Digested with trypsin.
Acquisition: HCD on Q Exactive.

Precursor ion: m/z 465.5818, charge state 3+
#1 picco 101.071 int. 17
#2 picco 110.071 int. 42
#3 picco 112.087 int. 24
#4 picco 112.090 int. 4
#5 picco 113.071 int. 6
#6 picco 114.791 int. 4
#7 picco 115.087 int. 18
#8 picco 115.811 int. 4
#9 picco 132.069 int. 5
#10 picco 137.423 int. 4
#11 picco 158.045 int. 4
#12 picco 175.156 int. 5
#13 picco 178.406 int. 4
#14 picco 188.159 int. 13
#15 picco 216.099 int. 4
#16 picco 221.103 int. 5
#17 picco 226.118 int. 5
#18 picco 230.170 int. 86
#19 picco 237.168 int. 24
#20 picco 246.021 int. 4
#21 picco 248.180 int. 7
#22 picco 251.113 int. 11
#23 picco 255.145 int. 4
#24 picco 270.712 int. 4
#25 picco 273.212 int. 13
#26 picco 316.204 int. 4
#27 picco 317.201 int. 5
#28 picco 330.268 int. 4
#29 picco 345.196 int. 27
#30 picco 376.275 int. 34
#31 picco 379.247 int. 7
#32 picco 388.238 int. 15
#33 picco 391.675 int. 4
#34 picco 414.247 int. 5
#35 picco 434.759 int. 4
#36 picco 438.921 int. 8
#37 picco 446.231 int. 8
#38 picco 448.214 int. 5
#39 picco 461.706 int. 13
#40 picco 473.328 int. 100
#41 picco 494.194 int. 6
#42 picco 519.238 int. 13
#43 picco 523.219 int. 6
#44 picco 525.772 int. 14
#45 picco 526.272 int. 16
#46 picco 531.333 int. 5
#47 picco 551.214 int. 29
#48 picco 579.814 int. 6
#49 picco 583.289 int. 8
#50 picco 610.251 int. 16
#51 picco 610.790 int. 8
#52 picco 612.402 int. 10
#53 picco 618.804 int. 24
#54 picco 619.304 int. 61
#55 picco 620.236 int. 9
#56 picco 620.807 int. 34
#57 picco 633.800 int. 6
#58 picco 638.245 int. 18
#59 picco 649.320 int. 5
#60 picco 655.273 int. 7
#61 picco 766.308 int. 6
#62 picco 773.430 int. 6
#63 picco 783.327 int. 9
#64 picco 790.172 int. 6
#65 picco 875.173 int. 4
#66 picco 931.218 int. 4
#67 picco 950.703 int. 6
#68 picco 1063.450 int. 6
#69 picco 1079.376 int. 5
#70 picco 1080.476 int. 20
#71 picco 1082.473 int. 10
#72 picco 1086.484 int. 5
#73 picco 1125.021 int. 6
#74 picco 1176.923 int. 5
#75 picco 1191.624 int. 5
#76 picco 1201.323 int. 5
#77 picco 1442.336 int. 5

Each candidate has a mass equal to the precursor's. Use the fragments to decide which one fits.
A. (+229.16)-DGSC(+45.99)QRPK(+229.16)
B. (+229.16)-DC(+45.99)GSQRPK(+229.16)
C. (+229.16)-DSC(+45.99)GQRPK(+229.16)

B fits best.

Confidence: 99%
Peaks accounted for:
| m/z | ion |
|---|---|
| 473.328 | y2 |
| 230.170 | cleaved tag |
| 376.275 | y1 |
| 551.214 | b3 |
| 345.196 | b1 |
| 237.168 | y2++ |
| 112.087 | immonium R-NH3 |
| 638.245 | b4 |
| 101.071 | immonium Q |
| 526.272 | y7++ iso1 |
| 610.251 | a4 |
| 525.772 | y7++ |
| 461.706 | b6++ |
| 612.402 | y3-NH3 |
| 620.236 | b4-H2O |
| 379.247 | y4++ |
| 766.308 | b5 |
| 523.219 | a3 |
| 494.194 | b2 |
| 414.247 | y5-NH3++ |
| 317.201 | a1 |